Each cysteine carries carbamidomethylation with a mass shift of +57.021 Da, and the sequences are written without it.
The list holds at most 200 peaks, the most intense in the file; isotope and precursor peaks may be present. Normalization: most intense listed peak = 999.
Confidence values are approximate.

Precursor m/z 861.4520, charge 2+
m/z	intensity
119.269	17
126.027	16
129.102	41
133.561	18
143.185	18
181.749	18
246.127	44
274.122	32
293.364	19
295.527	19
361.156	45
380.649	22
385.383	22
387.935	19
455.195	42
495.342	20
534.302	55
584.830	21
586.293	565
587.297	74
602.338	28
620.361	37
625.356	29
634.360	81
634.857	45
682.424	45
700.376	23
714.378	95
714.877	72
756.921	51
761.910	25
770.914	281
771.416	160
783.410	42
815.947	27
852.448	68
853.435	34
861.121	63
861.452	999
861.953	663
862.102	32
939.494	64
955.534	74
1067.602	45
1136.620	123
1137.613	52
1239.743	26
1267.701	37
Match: GRLGSDPQKKTVCIY (prob. 99%)
Modifications: only the fixed ones; Matched intensity: 86%; Bond coverage: 7 of 14; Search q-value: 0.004; Precursor neutral mass: 1720.889 Da; Residues the ladder does not order: G1-D6, P7-K9
Marked peaks: 861.45 = precursor(2+), 861.95 = precursor(2+) 13C, 586.29 = b(6), 770.91 = b(14)(2+), 771.42 = b(14)(2+) 13C, 1136.62 = y(9), 714.38 = b(13)(2+), 634.36 = b(12)(2+), 587.30 = b(6) 13C, 714.88 = b(13)(2+) 13C, 852.45 = precursor-H2O(2+), 939.49 = b(9), 534.30 = b(10)(2+), 1137.61 = y(9) 13C, 682.42 = internal PQKKTV, 361.16 = internal TVC, 634.86 = b(12)(2+) 13C, 1067.60 = b(10), 246.13 = internal CI-CO, 455.20 = y(3), 783.41 = y(6), 1267.70 = b(12), 274.12 = internal CI, 625.36 = b(12)-H2O(2+), 761.91 = b(14)-H2O(2+), 584.83 = b(11)(2+)

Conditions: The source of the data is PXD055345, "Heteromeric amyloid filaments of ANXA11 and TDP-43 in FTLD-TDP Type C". organism=Homo sapiens. Sarkosyl-insoluble filaments were extracted from cortex of individuals with FTLD-TDP Type C and analysed by chymotryptic peptide mass spectrometry. The aim was to identify the proteins that make up the filaments, including ANXA11 together with TDP-43. Runs are STAGE-tip peptide fractions from two individuals. Conditions of this sample: material: prefrontal cortex, sarkosyl-insoluble filament extract; clinical group: FTLD-TDP type C; extract: sarkosyl-insoluble, chymotrypsin digest; fraction: 4. Digest: chymotrypsin. Data were collected with HCD fragmentation on Q Exactive Plus.